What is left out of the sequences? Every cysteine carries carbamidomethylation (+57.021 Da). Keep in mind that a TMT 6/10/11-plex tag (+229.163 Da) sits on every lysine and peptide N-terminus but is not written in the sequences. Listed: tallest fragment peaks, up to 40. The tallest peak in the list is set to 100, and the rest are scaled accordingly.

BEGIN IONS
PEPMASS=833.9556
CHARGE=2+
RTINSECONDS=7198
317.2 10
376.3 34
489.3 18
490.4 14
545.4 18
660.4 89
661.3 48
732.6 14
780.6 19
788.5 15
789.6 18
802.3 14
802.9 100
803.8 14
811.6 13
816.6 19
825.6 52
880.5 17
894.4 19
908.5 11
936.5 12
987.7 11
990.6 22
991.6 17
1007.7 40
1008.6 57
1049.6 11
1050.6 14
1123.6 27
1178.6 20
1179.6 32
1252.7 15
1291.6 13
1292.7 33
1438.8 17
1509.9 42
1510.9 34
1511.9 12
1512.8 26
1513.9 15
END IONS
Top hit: SVEDQFNEIK (confidence 0.99)
Mods: only the fixed ones | Monoisotopic mass: 1665.8979 Da | Error: -0.8 ppm | Intensity explained: 36% | Bonds covered: 8 of 9 | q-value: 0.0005 | Source protein: Myosin, heavy polypeptide 13, skeletal muscle (Myh13, B1AR69) | Observed mass: 1665.897 Da | Order not fixed by the main ion series: V2-E3
Annotated peaks: b1 (317.2) | y1 (376.3) | y2 (489.3) | b3 (545.4) | b4 (660.4) | b4 iso1 (661.3) | y4 (732.6) | b5 (788.5) | y6-NH3 (990.6) | y6-NH3 iso1 (991.6) | y6 (1007.7) | b7 (1049.6) | b8 (1178.6) | b9 (1291.6)

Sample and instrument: The sample originates from Mus musculus. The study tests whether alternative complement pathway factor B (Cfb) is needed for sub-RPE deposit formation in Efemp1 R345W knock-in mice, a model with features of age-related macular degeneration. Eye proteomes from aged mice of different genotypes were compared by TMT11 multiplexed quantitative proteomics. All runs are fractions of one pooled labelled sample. Digest: trypsin. The instrument in this experiment was Orbitrap Fusion Lumos; ions were fragmented by CID. Low-resolution MS/MS; allow 0.5 m/z on fragment masses.